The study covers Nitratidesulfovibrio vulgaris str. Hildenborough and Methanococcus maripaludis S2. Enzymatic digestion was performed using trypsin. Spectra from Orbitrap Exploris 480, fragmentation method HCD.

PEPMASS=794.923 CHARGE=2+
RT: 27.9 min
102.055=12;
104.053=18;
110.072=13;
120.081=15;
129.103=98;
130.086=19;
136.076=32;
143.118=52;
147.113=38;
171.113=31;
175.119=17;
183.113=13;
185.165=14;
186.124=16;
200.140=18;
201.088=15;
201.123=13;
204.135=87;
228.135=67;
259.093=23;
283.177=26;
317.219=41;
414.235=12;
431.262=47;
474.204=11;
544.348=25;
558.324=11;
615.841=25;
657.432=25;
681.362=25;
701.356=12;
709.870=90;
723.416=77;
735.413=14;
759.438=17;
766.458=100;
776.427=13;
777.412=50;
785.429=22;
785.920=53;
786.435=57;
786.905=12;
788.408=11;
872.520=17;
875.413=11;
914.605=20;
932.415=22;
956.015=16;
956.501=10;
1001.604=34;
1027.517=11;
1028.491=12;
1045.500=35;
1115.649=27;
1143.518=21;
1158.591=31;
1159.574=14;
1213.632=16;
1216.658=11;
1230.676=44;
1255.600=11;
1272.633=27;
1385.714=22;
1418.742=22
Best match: GLGMDNSKELLNLGK
Confidence: very high, 99%
Formula: C67H117N19O23S; Calculated mass: 1587.8290 Da; Explained intensity: 62%; Bonds covered: 11 of 14; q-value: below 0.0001; Organism: Methanococcus maripaludis; Precursor neutral mass: 1587.831 Da; Order not fixed by the main ion series: G1-L2, S7-E9
Fragment annotation: 102.055 -> Imm-E; 104.053 -> Imm-M; 129.103 -> y1-18; 130.086 -> y1-17; 143.118 -> a2; 147.113 -> y1; 171.113 -> b2; 186.124 -> y2-18; 200.140 -> a3; 204.135 -> y2; 228.135 -> b3; 317.219 -> y3; 414.235 -> y4-17; 431.262 -> y4; 474.204 -> b5; 544.348 -> y5; 558.324 -> y10^2; 615.841 -> y11^2; 657.432 -> y6; 681.362 -> y12^2; 701.356 -> y13-17^2; 709.870 -> y13^2; 785.920 -> parent-18^2; 932.415 -> b9; 1001.604 -> y9; 1045.500 -> b10; 1115.649 -> y10; 1158.591 -> b11; 1213.632 -> y11-17; 1230.676 -> y11; 1255.600 -> b12-17; 1272.633 -> b12; 1385.714 -> b13; 1418.742 -> y13